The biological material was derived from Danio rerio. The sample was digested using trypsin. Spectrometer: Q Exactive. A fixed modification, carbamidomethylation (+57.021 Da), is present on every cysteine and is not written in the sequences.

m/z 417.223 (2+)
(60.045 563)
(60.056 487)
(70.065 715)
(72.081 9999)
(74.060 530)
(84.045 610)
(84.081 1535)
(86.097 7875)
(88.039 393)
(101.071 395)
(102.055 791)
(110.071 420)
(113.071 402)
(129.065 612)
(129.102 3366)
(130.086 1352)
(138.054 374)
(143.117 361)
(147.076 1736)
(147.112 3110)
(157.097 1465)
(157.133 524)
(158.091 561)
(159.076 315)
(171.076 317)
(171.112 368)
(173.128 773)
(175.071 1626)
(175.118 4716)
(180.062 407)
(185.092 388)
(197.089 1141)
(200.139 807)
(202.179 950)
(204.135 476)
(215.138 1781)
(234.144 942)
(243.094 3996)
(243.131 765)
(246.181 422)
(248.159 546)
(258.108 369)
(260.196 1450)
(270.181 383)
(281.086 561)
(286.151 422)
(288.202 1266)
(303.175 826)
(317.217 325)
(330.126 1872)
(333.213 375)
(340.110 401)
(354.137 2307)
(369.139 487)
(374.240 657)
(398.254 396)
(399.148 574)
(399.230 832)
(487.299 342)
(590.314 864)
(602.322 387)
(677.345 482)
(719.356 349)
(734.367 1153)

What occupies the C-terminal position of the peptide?
K, that is, lysine.

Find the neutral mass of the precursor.
Neutral mass = 2 × (m/z − 1.00728) = 832.431 Da.

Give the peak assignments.
m/z 147.112: y1
m/z 260.196: y2
m/z 374.240: y3
m/z 590.314: y5
m/z 677.345: y6
m/z 734.367: y7
m/z 157.097: b2
m/z 130.086: y1-NH3
m/z 129.102: a2
m/z 60.045: imm(S)
m/z 72.081: imm(V)
m/z 74.060: imm(T)
m/z 84.081: imm(K-NH3)
m/z 86.097: imm(L/I)
m/z 88.039: imm(D)

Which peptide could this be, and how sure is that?
VGSTDNLK
Estimated confidence: 99%
Competing matches: none

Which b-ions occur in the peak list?
b2.